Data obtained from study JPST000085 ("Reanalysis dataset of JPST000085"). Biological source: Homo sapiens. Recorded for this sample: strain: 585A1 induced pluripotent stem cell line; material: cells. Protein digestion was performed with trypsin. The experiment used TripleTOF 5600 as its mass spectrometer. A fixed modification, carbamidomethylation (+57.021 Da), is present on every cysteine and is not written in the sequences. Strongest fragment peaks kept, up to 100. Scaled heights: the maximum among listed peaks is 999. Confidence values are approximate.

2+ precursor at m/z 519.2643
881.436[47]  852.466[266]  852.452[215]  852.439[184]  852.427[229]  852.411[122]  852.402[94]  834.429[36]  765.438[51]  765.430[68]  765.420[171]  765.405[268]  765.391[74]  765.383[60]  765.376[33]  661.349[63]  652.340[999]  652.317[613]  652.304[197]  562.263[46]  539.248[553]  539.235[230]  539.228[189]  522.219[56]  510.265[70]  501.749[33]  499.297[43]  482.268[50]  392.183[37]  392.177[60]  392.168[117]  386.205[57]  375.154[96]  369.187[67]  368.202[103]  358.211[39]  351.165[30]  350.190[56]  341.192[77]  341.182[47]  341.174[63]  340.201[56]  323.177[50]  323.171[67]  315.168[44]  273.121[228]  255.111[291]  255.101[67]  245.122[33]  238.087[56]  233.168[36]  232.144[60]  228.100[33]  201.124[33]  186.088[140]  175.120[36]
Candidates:
  ANSILFCGR - very high, 99%
PTMs: only the fixed ones | Elemental formula: C44H72N14O13S | Intensity explained: 36% | Backbone bonds with an ion: 7 of 8 | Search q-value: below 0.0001 | Source protein: Serpin B9 (SERPINB9, P50453) | Residues: 364-372 | Organism: Homo sapiens | Order not shown by the fragments: A1-N2
Labelled peaks:
y1 175.120
y2 232.144
y3 392.168
y4 539.235
y5 652.317
y6 765.405
y7 852.439
b2 186.088
b3 273.121
b4 386.205
b5 499.297
y4-17 522.219
y7-18 834.429
b3-18 255.111
b5-17 482.268
a3 245.122
a4 358.211
prec-18^2 510.265
int(NSI) 315.168